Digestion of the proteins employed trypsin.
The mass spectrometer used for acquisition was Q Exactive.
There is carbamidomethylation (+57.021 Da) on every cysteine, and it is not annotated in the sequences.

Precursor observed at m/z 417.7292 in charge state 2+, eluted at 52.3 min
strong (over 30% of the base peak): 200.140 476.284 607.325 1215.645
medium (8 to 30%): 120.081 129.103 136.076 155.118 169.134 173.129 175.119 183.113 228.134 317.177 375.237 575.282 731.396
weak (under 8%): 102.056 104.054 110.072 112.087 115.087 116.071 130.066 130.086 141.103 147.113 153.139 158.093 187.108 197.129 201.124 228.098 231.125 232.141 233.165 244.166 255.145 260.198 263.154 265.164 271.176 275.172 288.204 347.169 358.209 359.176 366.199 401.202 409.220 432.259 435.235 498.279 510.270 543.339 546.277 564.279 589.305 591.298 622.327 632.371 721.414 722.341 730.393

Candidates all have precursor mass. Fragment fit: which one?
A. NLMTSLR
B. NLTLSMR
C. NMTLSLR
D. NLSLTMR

Choose A, NLMTSLR.

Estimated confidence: firm
Fragment assignments:
Imm-M 104.054
Imm-R-NH3 112.087
y1-NH3 158.093
y1 175.119
a2 200.140
b2 228.134
y2-NH3 271.176
y2 288.204
y3-NH3 358.209
b3 359.176
y3 375.237
precursor-NH3++ 409.220
y4 476.284
y5 607.325